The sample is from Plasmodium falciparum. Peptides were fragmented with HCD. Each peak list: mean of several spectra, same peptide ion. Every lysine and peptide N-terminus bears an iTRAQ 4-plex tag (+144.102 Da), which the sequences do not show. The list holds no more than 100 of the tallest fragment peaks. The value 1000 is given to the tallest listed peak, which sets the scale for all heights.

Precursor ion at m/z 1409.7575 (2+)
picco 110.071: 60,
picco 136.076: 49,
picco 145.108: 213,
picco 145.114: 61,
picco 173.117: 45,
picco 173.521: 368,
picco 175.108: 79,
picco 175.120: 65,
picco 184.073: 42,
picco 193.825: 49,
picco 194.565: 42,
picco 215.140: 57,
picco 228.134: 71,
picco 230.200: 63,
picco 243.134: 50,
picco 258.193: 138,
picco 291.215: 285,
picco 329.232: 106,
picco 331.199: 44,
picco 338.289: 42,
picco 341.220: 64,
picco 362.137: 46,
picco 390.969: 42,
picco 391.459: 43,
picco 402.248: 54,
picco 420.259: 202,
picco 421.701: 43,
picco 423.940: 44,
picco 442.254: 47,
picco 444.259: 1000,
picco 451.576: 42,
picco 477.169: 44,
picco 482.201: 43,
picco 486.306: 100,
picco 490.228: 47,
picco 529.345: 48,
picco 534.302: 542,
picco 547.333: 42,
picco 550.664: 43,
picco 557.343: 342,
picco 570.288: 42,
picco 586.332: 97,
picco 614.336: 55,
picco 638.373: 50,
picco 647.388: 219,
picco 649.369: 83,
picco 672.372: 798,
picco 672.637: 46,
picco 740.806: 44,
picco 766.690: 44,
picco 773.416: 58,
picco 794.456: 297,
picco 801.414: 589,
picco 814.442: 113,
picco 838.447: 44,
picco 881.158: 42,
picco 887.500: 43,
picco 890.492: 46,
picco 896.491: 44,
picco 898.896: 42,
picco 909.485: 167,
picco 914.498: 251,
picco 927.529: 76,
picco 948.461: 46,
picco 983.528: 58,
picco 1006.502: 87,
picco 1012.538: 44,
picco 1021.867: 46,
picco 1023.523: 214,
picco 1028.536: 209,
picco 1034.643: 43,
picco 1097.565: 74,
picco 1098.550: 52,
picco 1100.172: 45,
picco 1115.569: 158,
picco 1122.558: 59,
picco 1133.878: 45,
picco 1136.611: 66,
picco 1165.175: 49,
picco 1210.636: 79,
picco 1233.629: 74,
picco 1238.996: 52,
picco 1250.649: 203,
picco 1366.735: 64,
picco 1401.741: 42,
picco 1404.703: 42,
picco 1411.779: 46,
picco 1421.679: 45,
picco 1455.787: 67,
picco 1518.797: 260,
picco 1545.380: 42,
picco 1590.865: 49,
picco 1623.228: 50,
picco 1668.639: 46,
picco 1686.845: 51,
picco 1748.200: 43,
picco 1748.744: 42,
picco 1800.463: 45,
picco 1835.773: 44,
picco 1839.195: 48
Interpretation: IADIDELNSLNLININDFINEK
Confidence: 99%
Modifications: only the fixed ones | Molecular formula: C119[13C]6H204N30[15N]2O41 | Explained intensity: 65% | Cleavages seen: 20 of 21 | Stretches of unproven order: N11-L12
Interpreted peaks:
145.108 tag ion
215.140 int. EL-CO
228.134 int. LN
230.200 a1
243.134 int. EL
258.193 b1
291.215 y1
329.232 b2
341.220 int. LNL
402.248 y2-H2O
420.259 y2
444.259 b3
490.228 int. INDF
529.345 a4
534.302 y3
557.343 b4
647.388 y4
672.372 b5
773.416 a6
794.456 y5
801.414 b6
896.491 b7-H2O
909.485 y6
914.498 b7
1006.502 y7-NH3
1023.523 y7
1028.536 b8
1097.565 b9-H2O
1098.550 b9-NH3
1115.569 b9
1136.611 y8
1210.636 b10-H2O
1233.629 y9-NH3
1250.649 y9
1455.787 b12
1590.865 y12